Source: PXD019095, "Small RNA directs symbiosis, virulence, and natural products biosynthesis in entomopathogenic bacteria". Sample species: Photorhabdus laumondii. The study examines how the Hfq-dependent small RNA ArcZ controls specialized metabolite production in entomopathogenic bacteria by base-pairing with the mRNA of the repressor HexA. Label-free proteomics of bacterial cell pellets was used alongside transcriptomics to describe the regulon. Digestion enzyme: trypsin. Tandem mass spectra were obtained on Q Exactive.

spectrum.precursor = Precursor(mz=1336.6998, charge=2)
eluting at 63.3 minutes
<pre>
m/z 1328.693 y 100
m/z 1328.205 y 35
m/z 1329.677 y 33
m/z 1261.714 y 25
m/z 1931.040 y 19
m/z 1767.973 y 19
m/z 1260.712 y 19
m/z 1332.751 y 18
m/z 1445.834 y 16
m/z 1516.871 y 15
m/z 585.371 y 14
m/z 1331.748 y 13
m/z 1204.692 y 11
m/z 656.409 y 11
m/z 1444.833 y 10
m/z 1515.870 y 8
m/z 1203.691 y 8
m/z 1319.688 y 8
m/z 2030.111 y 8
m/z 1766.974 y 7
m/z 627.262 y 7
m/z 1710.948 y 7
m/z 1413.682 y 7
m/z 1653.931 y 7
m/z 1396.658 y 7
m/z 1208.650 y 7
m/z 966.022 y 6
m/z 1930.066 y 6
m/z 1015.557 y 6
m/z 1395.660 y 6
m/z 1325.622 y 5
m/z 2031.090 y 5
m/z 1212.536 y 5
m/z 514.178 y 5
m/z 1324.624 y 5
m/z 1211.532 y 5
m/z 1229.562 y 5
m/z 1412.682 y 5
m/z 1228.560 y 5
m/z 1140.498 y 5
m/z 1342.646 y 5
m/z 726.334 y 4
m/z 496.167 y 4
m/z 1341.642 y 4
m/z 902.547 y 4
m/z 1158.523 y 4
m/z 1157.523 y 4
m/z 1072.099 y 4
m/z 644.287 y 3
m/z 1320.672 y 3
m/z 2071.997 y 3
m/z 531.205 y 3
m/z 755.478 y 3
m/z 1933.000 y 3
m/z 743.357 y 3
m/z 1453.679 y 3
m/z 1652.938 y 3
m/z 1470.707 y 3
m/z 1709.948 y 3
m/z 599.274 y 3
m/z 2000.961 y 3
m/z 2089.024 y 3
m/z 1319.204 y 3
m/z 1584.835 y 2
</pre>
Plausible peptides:
1. QEGSEIVYGGHALAGPGFFVAPTVIR 0.99
Modifications: none; Theoretical neutral mass: 2671.3758 Da; Cleavages seen: 15 of 25; Neutral mass: 2671.385 Da; Stretches of unproven order: Q1-E5, P16-F18, P22-R26
Fragment assignments:
1261.71,y(12) 13C
1260.71,y(12)
1332.75,y(13) 13C
1445.83,y(14) 13C
1516.87,y(15) 13C
585.37,y(5)
1331.75,y(13)
1204.69,y(11) 13C
656.41,y(6)
1444.83,y(14)
1515.87,y(15)
1203.69,y(11)
1766.97,y(18)
627.26,b(6)-NH3
1413.68,b(14) 13C
1396.66,b(14)-NH3 13C
1395.66,b(14)-NH3
1325.62,b(13)-NH3 13C
1212.54,b(12)-NH3 13C
514.18,b(5)-NH3
1324.62,b(13)-NH3
1211.53,b(12)-NH3
1229.56,b(12) 13C
1412.68,b(14)
1228.56,b(12)
1140.50,b(11)-NH3
1342.65,b(13) 13C
726.33,b(7)-NH3
1341.64,b(13)
902.55,y(8)
1158.52,b(11) 13C
1157.52,b(11)
644.29,b(6)
531.21,b(5)
755.48,y(7)
743.36,b(7)
1652.94,y(16)
1709.95,y(17)